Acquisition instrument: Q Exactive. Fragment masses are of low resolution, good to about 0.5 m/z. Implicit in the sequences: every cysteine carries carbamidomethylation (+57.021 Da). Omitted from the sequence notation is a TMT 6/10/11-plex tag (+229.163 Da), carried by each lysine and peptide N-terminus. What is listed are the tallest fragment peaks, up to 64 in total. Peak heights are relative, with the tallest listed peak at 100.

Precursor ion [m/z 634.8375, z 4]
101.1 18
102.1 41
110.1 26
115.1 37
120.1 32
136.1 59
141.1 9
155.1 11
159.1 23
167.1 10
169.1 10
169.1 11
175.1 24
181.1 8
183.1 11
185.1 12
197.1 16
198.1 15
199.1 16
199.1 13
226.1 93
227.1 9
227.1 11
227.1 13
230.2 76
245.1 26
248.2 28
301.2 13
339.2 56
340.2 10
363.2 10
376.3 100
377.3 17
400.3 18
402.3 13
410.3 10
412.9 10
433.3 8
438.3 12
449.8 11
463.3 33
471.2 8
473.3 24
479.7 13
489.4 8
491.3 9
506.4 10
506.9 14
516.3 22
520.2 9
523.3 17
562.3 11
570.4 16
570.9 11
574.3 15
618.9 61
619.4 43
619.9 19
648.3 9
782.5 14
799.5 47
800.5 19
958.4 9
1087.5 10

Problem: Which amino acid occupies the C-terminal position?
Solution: Lysine, symbol K.

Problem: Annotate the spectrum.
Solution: immonium Y = 136.1 | y1 = 376.3 | y1+i = 377.3 | y2 = 433.3 | b1 = 473.3 | b3^2 = 479.7 | y3 = 562.3 | y6^2 = 570.4 | y4 = 619.4 | y5 = 782.5 | b3 = 958.4

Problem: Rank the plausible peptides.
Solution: Y(ph)QKY(ph)PVKYGEGK
Conf.: 99%
Lower-ranked matches: -

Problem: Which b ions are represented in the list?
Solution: b1 and b3.

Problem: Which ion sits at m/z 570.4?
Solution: m/z 570.4: y6^2, the last 6 residues (KYGEGK), charge 2+.

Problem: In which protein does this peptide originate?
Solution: Intelectin-1 (ITLN1, Q8WWA0), residues 187 to 198.

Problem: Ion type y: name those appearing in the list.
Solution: y1, y2, y3, y4, y5 and y6.